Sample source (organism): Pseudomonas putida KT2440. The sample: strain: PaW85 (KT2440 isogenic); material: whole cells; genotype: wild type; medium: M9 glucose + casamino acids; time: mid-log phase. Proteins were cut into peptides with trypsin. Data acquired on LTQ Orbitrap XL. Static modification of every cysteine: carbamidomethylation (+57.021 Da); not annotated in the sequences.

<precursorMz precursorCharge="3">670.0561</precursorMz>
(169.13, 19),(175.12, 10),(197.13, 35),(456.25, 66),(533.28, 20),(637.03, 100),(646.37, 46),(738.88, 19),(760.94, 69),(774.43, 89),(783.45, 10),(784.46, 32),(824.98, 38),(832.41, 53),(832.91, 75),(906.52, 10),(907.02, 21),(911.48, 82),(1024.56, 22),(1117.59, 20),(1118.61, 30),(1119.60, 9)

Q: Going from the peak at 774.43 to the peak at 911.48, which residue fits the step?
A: For a gap of 137.05, the match is histidine (H), with residue mass 137.06.

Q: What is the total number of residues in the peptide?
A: 19 residues in total.

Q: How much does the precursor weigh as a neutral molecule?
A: Result 2007.146 Da; calc: (m/z − 1.00728) × 3.

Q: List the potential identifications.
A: VPYKGALAAIIHQLMGGLR (high, 99%)

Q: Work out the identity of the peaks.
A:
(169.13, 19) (a2),(175.12, 10) (y1),(197.13, 35) (b2),(456.25, 66) (y8++),(533.28, 20) (y5),(637.03, 100) (y18+++),(646.37, 46) (y6),(738.88, 19) (n/a),(760.94, 69) (y15++),(774.43, 89) (y7),(783.45, 10) (n/a),(784.46, 32) (n/a),(824.98, 38) (y16++),(832.41, 53) (n/a),(832.91, 75) (n/a),(906.52, 10) (y17++),(907.02, 21) (y17++ 13C),(911.48, 82) (y8),(1024.56, 22) (y9),(1117.59, 20) (n/a),(1118.61, 30) (n/a),(1119.60, 9) (n/a)